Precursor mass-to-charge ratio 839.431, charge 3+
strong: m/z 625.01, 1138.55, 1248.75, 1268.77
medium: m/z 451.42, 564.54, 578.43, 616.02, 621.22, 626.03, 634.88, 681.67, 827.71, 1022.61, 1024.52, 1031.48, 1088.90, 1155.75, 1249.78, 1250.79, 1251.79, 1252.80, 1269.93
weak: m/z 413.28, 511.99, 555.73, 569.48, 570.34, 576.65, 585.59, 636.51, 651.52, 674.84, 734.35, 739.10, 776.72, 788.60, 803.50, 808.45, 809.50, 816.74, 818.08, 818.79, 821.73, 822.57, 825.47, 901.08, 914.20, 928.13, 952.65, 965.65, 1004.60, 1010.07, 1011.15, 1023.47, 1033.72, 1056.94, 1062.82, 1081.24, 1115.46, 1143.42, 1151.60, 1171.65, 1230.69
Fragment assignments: y3 +YIR = 451.42 | y4 +L = 564.54 | y5 +S = 651.52 | y9 = 1022.61 | y10 +E = 1151.60 | y11 +P = 1248.75 | y11²⁺ = 625.01 | y18²⁺ = 1088.90 | y19²⁺ +V = 1138.55 | b5 = 569.48 | b10 = 1268.77 | b18²⁺ = 1033.72 | y9-H2O = 1004.60 | b10-NH3 = 1251.79 | b5 isotope = 570.34 | y9 isotope = 1023.47 | y11 isotope = 1249.78 | b10-NH3 isotope = 1252.80 | b10 isotope = 1269.93
Match: QLVDLEREWVPEGEGQSLYIR - toss-up, 50%; alternatively QLVDIERDWIPEGEGQSLYIR - long shot, 20%; alternatively QLVDLERDWIPEGEGQSLYIR - long shot, 20%
Neutral mass: 2515.271 Da

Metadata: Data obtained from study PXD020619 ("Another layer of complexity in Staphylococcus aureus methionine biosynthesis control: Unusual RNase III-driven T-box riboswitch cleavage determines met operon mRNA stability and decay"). The analysed material came from Staphylococcus aureus subsp. aureus str. Newman. Proteins were subjected to digestion with trypsin. The experiment used CID for fragmentation. Low-resolution MS/MS; allow 0.5 m/z on fragment masses.